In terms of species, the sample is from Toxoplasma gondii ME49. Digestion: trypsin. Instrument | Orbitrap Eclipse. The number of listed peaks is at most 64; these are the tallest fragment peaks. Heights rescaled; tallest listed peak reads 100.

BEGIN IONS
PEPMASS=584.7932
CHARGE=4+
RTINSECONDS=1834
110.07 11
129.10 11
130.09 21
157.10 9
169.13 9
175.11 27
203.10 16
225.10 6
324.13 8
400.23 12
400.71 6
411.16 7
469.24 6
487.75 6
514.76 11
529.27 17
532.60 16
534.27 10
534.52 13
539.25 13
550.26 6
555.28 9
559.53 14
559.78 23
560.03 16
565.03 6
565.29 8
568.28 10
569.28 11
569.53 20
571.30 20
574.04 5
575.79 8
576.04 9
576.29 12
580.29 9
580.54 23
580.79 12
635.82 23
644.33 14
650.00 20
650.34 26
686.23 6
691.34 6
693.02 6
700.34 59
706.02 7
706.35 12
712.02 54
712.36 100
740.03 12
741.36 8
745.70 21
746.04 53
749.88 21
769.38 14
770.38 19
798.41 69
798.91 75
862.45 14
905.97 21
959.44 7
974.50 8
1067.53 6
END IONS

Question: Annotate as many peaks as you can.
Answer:
y3	400.23
y4	529.27
y6²⁺	400.71
y8²⁺	514.76
y9²⁺	571.30
y10²⁺	635.82
y11²⁺	700.34
y12²⁺	749.88
y13²⁺	798.41
y13³⁺	532.60
y14²⁺	862.45
y15²⁺	905.97
y16²⁺	974.50
y16³⁺	650.00
y17³⁺	693.02
y18²⁺	1067.53
y18³⁺	712.02
y18⁴⁺	534.27
y19³⁺	745.70
y19⁴⁺	559.53
b2	203.10
b7	741.36
b9²⁺	469.24
y11-H2O²⁺	691.34
a2	175.11
precursor-H2O⁴⁺	580.29
precursor-NH3⁴⁺	580.54
HS internal	225.10
GEH internal	324.13
H immonium	110.07
y18⁴⁺+i	534.52
y19⁴⁺+i	559.78
y19⁴⁺+2i	560.03
precursor-NH3⁴⁺+i	580.79
y16³⁺+i	650.34
y18³⁺+i	712.36
y19³⁺+i	746.04
y13²⁺+i	798.91

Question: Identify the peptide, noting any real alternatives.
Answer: TTGEHSKPVEELVERDEPQR (prob. 99%)